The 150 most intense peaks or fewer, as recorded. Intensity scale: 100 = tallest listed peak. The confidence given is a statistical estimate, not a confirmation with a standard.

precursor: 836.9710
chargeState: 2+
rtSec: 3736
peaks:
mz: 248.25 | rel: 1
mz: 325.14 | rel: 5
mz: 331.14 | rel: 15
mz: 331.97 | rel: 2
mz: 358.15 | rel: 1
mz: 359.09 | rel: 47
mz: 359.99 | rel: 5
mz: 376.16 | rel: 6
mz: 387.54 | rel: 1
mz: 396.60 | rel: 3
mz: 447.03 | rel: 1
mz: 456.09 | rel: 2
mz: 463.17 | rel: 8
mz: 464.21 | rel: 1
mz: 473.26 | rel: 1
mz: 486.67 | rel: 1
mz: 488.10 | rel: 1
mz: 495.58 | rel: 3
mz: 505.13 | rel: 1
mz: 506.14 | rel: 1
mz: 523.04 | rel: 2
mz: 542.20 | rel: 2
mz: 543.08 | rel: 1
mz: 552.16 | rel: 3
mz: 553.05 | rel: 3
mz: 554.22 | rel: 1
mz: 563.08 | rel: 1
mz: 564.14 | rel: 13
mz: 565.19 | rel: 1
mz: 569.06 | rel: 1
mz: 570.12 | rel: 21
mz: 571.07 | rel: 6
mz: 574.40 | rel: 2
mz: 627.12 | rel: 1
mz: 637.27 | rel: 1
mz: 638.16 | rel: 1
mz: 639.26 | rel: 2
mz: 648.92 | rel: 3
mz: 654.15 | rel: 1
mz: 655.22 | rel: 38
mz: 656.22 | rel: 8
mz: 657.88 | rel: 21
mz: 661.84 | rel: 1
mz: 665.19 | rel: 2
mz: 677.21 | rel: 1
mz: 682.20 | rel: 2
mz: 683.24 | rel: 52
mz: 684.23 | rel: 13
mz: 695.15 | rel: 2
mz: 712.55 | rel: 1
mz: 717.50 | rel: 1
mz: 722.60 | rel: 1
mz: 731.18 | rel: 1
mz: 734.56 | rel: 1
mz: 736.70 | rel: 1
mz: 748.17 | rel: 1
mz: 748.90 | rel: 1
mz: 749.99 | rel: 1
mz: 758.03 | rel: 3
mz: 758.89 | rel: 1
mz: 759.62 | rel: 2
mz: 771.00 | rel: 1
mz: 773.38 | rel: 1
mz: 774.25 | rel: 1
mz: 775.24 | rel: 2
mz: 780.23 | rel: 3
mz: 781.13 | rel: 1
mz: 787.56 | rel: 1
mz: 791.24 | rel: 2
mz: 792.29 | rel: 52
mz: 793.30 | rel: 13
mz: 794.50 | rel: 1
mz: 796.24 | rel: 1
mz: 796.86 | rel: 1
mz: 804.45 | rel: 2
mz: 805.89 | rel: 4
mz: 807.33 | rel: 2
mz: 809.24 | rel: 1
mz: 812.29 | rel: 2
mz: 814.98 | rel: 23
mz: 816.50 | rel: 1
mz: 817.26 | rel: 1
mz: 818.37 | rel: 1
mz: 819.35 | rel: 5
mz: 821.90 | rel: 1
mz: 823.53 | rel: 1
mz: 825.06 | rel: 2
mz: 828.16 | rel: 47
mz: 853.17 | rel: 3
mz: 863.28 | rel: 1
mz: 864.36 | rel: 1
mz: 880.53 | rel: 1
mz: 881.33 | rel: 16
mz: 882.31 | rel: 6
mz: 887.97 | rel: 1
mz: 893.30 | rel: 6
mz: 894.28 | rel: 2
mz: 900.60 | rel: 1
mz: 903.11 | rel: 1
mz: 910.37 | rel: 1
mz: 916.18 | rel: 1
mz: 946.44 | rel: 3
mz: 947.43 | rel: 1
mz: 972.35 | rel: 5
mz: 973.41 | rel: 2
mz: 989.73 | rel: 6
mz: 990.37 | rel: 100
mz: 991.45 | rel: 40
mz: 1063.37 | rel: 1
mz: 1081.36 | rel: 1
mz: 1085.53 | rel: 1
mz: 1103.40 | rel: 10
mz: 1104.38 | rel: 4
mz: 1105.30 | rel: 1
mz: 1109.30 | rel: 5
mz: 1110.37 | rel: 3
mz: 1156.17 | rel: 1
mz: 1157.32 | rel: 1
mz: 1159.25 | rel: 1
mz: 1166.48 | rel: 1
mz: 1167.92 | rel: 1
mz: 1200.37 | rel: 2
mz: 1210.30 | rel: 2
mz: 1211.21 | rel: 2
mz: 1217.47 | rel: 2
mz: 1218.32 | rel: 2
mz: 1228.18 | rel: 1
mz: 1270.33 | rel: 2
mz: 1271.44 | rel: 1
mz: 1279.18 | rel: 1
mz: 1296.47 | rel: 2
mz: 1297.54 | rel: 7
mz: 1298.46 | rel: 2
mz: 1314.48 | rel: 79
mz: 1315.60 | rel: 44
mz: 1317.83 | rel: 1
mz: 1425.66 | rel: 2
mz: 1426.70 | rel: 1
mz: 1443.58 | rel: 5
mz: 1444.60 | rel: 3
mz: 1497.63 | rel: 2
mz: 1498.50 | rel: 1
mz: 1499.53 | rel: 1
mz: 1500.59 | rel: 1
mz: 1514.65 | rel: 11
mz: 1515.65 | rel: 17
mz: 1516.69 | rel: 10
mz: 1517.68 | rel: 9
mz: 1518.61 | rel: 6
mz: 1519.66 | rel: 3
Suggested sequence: (+229.16)-EPNLPTPMTSK(+229.16) (confidence 99%)
Backbone bonds with an ion: 9 of 10
Source protein: Trinucleotide repeat-containing gene 6B protein (TNRC6B, Q9UPQ9)
Residues: 922-932
Annotation:
mz,ion
990.37,y7
1314.48,y10
683.24,b4
792.29,y5
828.16,p-18^2+
359.09,b1
1315.60,y10 isotope
991.45,y7 isotope
655.22,a4
657.88,y10^2+
570.12,b3
881.33,b6
331.14,a1
564.14,y3
793.30,y5 isotope
684.23,b4 isotope
1103.40,y8
463.17,y2
893.30,y6
571.07,b3 isotope
376.16,y1
882.31,b6 isotope
359.99,b1 isotope
972.35,y7-18
1109.30,b8
1104.38,y8 isotope
396.60,y5^2+
780.23,b5
495.58,y7^2+
1110.37,b8 isotope
695.15,y4
542.20,a3
894.28,y6 isotope
565.19,y3 isotope
464.21,y2 isotope
781.13,b5 isotope

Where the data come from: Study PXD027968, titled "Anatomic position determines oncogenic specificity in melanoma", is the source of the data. Sample: Homo sapiens. The digestion used trypsin. Run on Orbitrap Fusion Lumos, fragmented with CID. MS2 resolution: low (0.5 m/z tolerance).